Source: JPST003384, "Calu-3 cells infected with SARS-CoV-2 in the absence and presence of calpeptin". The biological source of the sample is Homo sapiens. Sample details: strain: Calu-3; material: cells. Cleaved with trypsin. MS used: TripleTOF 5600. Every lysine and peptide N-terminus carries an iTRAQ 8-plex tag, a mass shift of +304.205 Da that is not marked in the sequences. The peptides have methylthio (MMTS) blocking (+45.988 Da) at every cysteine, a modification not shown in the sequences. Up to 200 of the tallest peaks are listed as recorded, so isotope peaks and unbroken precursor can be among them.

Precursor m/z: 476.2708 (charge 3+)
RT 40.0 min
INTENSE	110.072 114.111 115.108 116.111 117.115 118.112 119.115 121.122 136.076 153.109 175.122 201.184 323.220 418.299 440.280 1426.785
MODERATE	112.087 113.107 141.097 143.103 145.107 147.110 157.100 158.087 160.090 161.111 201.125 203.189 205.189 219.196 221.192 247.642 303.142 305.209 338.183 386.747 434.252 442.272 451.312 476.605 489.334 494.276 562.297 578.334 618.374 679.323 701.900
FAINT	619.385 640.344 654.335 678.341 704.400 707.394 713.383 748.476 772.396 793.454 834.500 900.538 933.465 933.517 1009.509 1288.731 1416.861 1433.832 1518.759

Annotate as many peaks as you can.
175.122 is y1 +R, 494.276 is y3 +YR, 247.642 is y3++, 1009.509 is y8, 418.299 is b1 +L, 489.334 is b2 +A, 618.374 is b3 +E, 933.517 is b6 +LSD, 678.341 is y5-H2O, 679.323 is y5-NH3, 1426.785 is precursor, 112.087 is R-NH3 immonium, 136.076 is Y immonium, 113.107 is reporter, 114.111 is reporter, 115.108 is reporter, 116.111 is reporter, 117.115 is reporter, 118.112 is reporter, 119.115 is reporter, 121.122 is reporter

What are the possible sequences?
LAELSDYRR 95%

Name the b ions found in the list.
b1, b2, b3 and b6.

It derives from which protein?
RNA-binding protein 14 (RBM14, Q96PK6), residues 608 to 616.